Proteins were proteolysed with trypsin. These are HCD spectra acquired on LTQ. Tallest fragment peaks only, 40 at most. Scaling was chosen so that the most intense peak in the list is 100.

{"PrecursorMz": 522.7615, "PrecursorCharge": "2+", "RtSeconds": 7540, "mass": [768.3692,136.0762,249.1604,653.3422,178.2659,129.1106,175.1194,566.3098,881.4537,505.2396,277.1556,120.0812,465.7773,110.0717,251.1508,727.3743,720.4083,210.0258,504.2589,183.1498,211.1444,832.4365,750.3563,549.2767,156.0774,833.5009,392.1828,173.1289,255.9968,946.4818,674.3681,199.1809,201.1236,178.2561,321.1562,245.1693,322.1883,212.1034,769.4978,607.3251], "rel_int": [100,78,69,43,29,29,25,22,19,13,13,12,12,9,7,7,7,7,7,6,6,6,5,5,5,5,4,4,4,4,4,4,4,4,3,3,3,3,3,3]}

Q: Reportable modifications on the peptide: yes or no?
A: No modification to report.

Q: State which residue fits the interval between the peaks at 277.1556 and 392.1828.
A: With a residue mass of 115.0269, aspartate (D) matches the gap of 115.0272.

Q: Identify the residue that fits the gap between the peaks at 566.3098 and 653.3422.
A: The gap is 87.0324, which matches serine (S), residue mass 87.0320.

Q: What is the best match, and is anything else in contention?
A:
#1 YLDSPFFR, almost certain

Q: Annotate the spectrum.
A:
* 768.37 = y6
* 136.08 = immonium Y
* 249.16 = a2
* 653.34 = y5
* 175.12 = y1
* 566.31 = y4
* 881.45 = y7
* 277.16 = b2
* 120.08 = immonium F
* 750.36 = y6-H2O
* 392.18 = b3
* 322.19 = y2

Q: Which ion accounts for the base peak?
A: The ion observed at m/z 768.3692 is y6. It represents the last 6 residues (DSPFFR), charge 1+.

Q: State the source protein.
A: Anhydro-N-acetylmuramic acid kinase (anmK, Q2K7Z9), residues 236 to 243.

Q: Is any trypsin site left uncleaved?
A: No, none.

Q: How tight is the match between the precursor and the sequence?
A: The mass error is +0.8 ppm, as the calculated m/z is 522.7611.